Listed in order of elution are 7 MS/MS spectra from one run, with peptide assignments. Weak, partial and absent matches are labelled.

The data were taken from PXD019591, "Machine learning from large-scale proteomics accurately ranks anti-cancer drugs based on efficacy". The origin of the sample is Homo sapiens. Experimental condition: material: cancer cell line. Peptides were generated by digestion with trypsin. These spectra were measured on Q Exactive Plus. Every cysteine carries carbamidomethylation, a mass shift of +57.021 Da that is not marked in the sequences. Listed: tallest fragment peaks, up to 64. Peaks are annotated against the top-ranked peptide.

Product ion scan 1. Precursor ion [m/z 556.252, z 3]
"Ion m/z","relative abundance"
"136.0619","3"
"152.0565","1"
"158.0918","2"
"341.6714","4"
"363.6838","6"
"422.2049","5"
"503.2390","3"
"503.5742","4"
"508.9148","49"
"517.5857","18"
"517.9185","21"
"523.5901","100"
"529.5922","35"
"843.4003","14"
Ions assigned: y1-NH3+ (158.0918), b6-H3PO4++ (363.6838), y9++ (422.2049), precursor-H3PO4+++ (523.5901), y9+ (843.4003)
Candidates:
1) RTS(ph)NERPGSGQGQGR: very low, 35%
2) RT(ph)SNERPGSGQGQGR: very low, 20%
3) anything else: low, 45%
The peaks do not settle the modification site.

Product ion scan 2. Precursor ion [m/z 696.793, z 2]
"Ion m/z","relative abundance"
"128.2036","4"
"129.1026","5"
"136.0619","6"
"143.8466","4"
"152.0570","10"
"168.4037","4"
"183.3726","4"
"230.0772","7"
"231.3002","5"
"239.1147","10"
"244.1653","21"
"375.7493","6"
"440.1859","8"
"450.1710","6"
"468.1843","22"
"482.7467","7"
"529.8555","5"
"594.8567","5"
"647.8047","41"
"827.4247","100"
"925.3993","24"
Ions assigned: y1-H2O+ (129.1026), b2+ (230.0772), int TH (239.1147), y2+ (244.1653), a4+ (440.1859), b4-H2O+ (450.1710), b4+ (468.1843), y10-H3PO4++ (482.7467), precursor-H3PO4++ (647.8047), y9-H3PO4+ (827.4247), y9+ (925.3993)
Candidates:
1) NDTHPTTGSAS(ph)PK: low, 50%
2) NDTHPTTGS(ph)ASPK: very low, 15%
3) NDTHPT(ph)TGSASPK: very low, 10%
4) NDTHPTT(ph)GSASPK: very low, 10%
The peaks do not settle the modification site.

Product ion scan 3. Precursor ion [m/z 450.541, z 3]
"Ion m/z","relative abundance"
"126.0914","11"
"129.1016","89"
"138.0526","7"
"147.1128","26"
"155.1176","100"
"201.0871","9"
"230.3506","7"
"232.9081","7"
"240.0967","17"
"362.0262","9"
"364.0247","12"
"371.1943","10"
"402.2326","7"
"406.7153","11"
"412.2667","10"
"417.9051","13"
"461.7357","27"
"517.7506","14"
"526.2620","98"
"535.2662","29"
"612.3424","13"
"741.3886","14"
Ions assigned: y1-H2O+ (129.1016), y1+ (147.1128), int AE (201.0871), y6++ (371.1943), y7++ (406.7153), y3+ (412.2667), y8-H2O++ (461.7357), y9-H2O++ (526.2620), y9++ (535.2662), y5+ (612.3424), y6+ (741.3886)
Candidates:
1) S(ph)IEQAEEAHKK: very high, 99%
Modifications: phosphorylation on S1; Cleavages seen: 6 of 10

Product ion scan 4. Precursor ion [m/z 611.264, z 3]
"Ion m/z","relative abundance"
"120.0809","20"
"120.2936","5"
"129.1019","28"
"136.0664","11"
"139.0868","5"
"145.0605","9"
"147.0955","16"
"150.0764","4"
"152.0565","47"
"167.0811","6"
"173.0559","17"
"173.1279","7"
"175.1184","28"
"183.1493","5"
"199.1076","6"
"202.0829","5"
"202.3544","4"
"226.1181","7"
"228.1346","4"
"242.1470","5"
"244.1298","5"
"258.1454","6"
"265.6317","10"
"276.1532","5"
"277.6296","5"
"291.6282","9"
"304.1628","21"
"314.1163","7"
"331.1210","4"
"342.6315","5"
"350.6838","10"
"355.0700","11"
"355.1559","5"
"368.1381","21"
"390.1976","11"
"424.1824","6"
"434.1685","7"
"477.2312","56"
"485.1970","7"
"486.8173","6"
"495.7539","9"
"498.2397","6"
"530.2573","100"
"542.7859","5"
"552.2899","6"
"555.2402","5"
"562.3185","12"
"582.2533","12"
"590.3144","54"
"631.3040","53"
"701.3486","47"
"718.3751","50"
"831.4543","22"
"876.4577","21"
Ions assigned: y1-H2O+ (129.1019), a2+ (145.0605), b2+ (173.0559), y2-H2O+ (258.1454), y2+ (276.1532), b6-H3PO4++ (291.6282), y6-H2O++ (350.6838), y3+ (390.1976), y4+ (477.2312), b5-H3PO4+ (485.1970), b6-H3PO4+ (582.2533), y5+ (590.3144), y6-NH3+ (701.3486), y6+ (718.3751), y7+ (831.4543)
Candidates:
1) DGDKS(ph)PM(ox)SSLQISNEK: high, 85%
2) DGDKSPM(ox)S(ph)SLQISNEK: very low, 10%
The peaks do not settle the modification site.
Modifications: phosphorylation on S5 and oxidation on M7; Cleavages seen: 7 of 15

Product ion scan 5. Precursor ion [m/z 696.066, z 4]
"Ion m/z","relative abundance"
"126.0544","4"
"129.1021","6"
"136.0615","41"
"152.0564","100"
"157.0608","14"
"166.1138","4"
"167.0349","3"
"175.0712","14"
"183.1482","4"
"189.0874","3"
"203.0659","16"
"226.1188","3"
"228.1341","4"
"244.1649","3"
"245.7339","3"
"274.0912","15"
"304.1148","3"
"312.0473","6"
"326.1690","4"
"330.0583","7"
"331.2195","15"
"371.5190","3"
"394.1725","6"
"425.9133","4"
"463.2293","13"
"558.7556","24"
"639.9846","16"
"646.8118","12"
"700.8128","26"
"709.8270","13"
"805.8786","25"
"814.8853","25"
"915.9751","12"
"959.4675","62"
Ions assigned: y2++ (166.1138), a2+ (175.0712), b2+ (203.0659), b3+ (304.1148), int PEV (326.1690), y2+ (331.2195), int PEVH (463.2293), y9++ (558.7556), y12-H3PO4++ (700.8128), y14-H3PO4++ (805.8786), y17-H3PO4++ (959.4675)
Candidates:
1) SDTPEVHPPLPISQS(ph)PENESNDRR: moderate, 75%
2) SDTPEVHPPLPIS(ph)QSPENESNDRR: very low, 15%
The peaks do not settle the modification site.

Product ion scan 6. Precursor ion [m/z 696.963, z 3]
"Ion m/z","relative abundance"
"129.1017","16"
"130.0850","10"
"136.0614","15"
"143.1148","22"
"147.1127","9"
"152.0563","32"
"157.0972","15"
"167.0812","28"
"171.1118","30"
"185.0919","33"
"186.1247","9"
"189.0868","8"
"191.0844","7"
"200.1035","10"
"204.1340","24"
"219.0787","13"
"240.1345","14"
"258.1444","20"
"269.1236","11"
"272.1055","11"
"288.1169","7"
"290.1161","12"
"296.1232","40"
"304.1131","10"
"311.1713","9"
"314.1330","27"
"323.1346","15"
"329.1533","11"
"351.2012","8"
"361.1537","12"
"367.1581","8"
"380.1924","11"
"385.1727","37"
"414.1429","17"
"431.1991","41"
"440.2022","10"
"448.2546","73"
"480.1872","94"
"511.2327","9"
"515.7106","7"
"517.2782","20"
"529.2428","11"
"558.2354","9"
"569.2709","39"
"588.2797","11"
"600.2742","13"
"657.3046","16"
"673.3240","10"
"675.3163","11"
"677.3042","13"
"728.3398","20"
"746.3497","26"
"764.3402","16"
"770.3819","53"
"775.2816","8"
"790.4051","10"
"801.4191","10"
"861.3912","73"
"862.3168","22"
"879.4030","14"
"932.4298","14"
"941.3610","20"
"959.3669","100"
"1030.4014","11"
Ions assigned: y1-H2O+ (129.1017), y1-NH3+ (130.0850), y1+ (147.1127), int PS-CO (157.0972), int PS-H2O (167.0812), b2+ (171.1118), int PS (185.0919), y2-H2O+ (186.1247), int SM-CO (191.0844), int AQ (200.1035), y2+ (204.1340), int SM (219.0787), b3-H2O+ (240.1345), b3+ (258.1444), int ASM-H2O (272.1055), int SEA (288.1169), int ASM (290.1161), int PSE-H2O (296.1232), int PSE (314.1330), y3+ (351.2012), int ASMA (361.1537), int APSE (385.1727), y8-H3PO4++ (431.1991), y4+ (448.2546), y8++ (480.1872), y9++ (515.7106), y5-H3PO4+ (517.2782), b6+ (588.2797), b7-H2O+ (657.3046), b7+ (675.3163), y6-H3PO4+ (677.3042), b8-H2O+ (728.3398), b8+ (746.3497), y7-H3PO4+ (764.3402), y6+ (775.2816), y8-H3PO4+ (861.3912), y7+ (862.3168), y9-H3PO4+ (932.4298), y8-H2O+ (941.3610), y8+ (959.3669), y9+ (1030.4014)
Candidates:
1) VASMAQSAPSEAPSCS(ph)PFGK: very high, 99%
Modifications: phosphorylation on S16; Cleavages seen: 13 of 19

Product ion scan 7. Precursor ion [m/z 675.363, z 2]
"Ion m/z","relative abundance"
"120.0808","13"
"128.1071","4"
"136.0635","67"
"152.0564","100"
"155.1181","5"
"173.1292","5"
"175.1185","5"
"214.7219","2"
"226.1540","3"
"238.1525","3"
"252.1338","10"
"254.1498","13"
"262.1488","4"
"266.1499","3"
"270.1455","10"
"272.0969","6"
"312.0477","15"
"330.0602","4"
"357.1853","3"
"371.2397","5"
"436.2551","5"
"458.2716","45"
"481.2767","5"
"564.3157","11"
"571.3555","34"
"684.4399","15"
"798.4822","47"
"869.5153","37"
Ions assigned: y1+ (175.1185), b3-H3PO4+ (270.1455), y3+ (371.2397), y4+ (458.2716), y5+ (571.3555), y6+ (684.4399), y7+ (798.4822), y8+ (869.5153)
Candidates:
1) VT(ph)SLANLISPVR: moderate, 75%
2) VTS(ph)LANLISPVR: very low, 25%
The peaks do not settle the modification site.